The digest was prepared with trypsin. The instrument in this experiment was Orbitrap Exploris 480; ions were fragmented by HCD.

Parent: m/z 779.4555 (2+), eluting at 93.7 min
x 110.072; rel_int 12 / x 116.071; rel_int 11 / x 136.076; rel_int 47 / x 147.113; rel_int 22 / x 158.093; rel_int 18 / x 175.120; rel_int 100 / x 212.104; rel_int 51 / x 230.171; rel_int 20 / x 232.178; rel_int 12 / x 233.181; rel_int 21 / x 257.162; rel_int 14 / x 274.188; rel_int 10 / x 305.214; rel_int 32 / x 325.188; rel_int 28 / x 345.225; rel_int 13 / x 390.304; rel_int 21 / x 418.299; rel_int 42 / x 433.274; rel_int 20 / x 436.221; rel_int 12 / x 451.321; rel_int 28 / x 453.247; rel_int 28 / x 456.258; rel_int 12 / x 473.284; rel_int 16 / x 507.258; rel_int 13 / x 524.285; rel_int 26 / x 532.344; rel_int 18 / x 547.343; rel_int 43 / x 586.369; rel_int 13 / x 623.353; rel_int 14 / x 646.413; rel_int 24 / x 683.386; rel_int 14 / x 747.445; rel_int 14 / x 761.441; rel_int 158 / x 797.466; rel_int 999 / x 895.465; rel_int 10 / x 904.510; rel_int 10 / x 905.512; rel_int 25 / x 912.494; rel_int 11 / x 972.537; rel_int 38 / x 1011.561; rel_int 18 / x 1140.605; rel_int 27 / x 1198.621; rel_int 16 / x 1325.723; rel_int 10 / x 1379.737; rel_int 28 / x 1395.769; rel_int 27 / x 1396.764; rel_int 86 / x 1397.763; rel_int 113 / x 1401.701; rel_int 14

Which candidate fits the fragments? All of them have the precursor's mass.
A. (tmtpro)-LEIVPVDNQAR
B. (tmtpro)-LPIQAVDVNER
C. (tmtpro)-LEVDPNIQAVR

(tmtpro)-LEVDPNIQAVR, option C. Counting the matched b and y ions gives 5 for A, 3 for B and 14 for C.

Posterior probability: 99%
Ion assignments: {"y1-NH3": 158.093, "y1": 175.120, "int(PN)": 212.104, "y2-NH3": 257.162, "y2": 274.188, "whole tag": 305.214, "int(PNI)": 325.188, "y3": 345.225, "a1": 390.304, "b1": 418.299, "int(PNIQ)": 453.247, "y4-NH3": 456.258, "y4": 473.284, "int(PNIQA)": 524.285, "b2": 547.343, "y5": 586.369, "int(PNIQAV)": 623.353, "b3": 646.413, "y6-NH3": 683.386, "b4": 761.441, "y7": 797.466, "y8-NH3": 895.465, "y8": 912.494, "b6": 972.537, "y9": 1011.561, "y10": 1140.605}